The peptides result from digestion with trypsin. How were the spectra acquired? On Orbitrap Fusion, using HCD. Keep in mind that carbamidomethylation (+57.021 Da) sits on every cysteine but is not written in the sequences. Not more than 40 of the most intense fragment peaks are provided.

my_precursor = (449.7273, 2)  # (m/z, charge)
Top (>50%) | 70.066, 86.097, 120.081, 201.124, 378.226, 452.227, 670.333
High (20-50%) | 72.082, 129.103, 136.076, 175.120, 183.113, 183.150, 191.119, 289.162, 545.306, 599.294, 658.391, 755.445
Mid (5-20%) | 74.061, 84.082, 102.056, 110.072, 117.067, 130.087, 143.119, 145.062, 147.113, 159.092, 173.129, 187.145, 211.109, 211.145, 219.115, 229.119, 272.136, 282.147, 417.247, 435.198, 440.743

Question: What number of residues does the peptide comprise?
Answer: It contains 7 residues.

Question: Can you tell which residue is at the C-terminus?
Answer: Arginine, R.

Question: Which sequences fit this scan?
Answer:
  EVAFYNR, 0.99

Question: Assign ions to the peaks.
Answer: V immonium = 72.082, a1 = 102.056, F immonium = 120.081, Y immonium = 136.076, y1 = 175.120, AF-CO internal = 191.119, a2 = 201.124, b2-H2O = 211.109, AF internal = 219.115, b2 = 229.119, y2-NH3 = 272.136, b3-H2O = 282.147, y2 = 289.162, y3-NH3 = 435.198, y3 = 452.227, y4 = 599.294, y5 = 670.333

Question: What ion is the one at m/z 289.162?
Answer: Ion: y2. m/z: 289.162. Corresponds to the last 2 residues (NR), charge 1+.

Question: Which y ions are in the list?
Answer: y1, y2, y3, y4 and y5.

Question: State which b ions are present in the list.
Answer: b2.